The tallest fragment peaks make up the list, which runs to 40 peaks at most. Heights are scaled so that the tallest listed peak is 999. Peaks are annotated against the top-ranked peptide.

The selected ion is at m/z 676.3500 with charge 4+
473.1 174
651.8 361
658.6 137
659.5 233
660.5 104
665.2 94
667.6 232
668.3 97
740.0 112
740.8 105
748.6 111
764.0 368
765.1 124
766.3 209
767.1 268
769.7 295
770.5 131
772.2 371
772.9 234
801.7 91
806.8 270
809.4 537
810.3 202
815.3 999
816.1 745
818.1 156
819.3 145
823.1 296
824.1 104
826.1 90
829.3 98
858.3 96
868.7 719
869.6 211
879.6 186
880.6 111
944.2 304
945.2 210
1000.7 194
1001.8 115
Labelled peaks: y8 = 944.2, y11 2+ = 658.6, y13 2+ = 766.3, y14 2+ = 823.1, y20 3+ = 772.2, b14 2+ = 815.3, b15 2+ or y15 2+ = 879.6
First choice: VC[Carbamidomethyl]ESNILEIISEEIEKREEGVVK, probability 0.99
Modifications: carbamidomethylation on C2
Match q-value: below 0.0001
Source protein: Lysophosphatidic acid phosphatase type 6 (A0A8W8P0T4)
Organism: Magallana gigas
Neutral mass: 2701.371 Da

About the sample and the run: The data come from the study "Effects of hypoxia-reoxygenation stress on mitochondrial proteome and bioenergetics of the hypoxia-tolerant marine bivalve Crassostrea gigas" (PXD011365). Origin (species): Magallana gigas. The sample: material: gill mitochondria; extract: phosphoprotein-enriched mitochondrial proteins. Proteins were cut into peptides with trypsin. The fragment scans are low resolution (about ±0.5 m/z).